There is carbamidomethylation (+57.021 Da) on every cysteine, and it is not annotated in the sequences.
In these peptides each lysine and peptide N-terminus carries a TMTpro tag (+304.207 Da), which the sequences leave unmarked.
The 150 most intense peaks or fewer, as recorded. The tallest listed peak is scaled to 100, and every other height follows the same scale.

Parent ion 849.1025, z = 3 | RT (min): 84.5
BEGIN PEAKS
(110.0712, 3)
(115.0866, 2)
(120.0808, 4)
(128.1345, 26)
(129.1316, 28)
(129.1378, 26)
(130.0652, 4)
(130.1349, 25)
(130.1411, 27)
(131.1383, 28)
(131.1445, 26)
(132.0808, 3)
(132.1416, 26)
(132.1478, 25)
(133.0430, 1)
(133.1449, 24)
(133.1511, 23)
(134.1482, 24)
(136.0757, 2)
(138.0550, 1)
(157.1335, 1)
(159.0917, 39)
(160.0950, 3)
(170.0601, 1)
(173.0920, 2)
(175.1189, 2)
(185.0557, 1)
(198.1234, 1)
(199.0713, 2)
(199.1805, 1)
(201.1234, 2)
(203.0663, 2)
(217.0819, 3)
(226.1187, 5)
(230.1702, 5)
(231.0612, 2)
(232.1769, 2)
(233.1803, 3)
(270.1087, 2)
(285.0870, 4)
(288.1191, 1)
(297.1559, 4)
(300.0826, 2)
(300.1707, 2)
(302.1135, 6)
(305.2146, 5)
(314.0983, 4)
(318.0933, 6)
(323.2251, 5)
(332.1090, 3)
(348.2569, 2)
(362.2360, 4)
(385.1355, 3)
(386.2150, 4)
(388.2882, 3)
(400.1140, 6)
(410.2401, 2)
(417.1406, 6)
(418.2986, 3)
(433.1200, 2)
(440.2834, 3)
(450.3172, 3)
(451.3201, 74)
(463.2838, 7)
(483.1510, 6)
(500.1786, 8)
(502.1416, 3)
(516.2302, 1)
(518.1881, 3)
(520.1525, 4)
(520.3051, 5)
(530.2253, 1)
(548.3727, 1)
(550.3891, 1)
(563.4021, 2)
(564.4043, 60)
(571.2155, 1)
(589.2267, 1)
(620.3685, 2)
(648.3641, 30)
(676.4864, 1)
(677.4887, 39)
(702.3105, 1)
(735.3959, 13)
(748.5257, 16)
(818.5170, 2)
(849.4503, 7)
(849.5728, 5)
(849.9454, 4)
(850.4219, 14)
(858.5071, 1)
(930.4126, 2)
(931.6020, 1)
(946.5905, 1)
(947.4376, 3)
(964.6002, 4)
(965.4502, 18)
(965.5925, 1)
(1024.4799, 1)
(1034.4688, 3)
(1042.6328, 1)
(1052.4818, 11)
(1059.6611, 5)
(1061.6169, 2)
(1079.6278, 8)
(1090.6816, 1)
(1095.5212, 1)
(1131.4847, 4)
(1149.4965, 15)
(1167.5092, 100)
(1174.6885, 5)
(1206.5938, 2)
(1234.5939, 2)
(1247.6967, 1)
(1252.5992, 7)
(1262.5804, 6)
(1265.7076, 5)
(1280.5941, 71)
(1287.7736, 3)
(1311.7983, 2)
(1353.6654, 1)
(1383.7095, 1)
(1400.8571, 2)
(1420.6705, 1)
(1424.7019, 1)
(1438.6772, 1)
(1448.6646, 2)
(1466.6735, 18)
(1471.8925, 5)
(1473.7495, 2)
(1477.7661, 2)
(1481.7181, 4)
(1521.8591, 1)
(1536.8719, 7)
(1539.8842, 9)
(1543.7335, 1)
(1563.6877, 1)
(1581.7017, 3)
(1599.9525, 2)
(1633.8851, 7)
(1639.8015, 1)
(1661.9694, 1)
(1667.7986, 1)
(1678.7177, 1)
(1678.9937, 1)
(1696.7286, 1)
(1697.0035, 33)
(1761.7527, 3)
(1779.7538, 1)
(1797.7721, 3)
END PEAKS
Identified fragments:
451.3201 y1
564.4043 y2
677.4887 y3
748.5257 y4
964.6002 y6
1079.6278 y7
1265.7076 y8
362.2360 b1
463.2838 b2
520.3051 b3
648.3641 b4
735.3959 b5
965.4502 b7
1052.4818 b8
1167.5092 b9
1280.5941 b10
1466.6735 b11
1581.7017 b12
1696.7286 b13
1797.7721 b14
946.5905 y6-H2O
1061.6169 y7-H2O
1247.6967 y8-H2O
947.4376 b7-H2O
1034.4688 b8-H2O
1149.4965 b9-H2O
1262.5804 b10-H2O
1448.6646 b11-H2O
1563.6877 b12-H2O
1678.7177 b13-H2O
1779.7538 b14-H2O
620.3685 a4
1252.5992 a10
1438.6772 a11
173.0920 TA internal
185.0557 SD-H2O internal
199.0713 DT-H2O internal
203.0663 SD internal
217.0819 DT internal
231.0612 DD internal
270.1087 DTA-H2O internal
288.1191 DTA internal
300.0826 SDD-H2O internal
300.1707 IW internal
302.1135 WD internal
314.0983 DDT-H2O internal
318.0933 SDD internal
332.1090 DDT internal
417.1406 WDD internal
433.1200 DDSD internal
518.1881 WDDT internal
530.2253 DIWD internal
159.0917 Imm-W
305.2146 tag ion
128.1345 reporter ion
129.1316 reporter ion
129.1378 reporter ion
130.1349 reporter ion
130.1411 reporter ion
131.1383 reporter ion
131.1445 reporter ion
132.1416 reporter ion
132.1478 reporter ion
133.1449 reporter ion
133.1511 reporter ion
134.1482 reporter ion
160.0950 Imm-W M+1
Ranking:
- GTGQSDDSDIWDDTALIK (confidence 0.99)
Modifications: only the fixed ones
Molecular formula: C97[13C]14H175N23[15N]4O40
Matched intensity: 78%
Neutral mass: 2544.286 Da
Order not shown by the fragments: none

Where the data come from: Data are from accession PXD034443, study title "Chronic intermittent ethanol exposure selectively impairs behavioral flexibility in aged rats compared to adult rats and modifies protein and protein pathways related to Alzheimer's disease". Taxon: Rattus norvegicus. Experimental condition: material: hippocampus; time: aged (70 weeks old at start); tmt mix: ethanol gavage and water gavage rats; fraction: 14. Digestion: trypsin. The mass spectrometer was Q Exactive HF.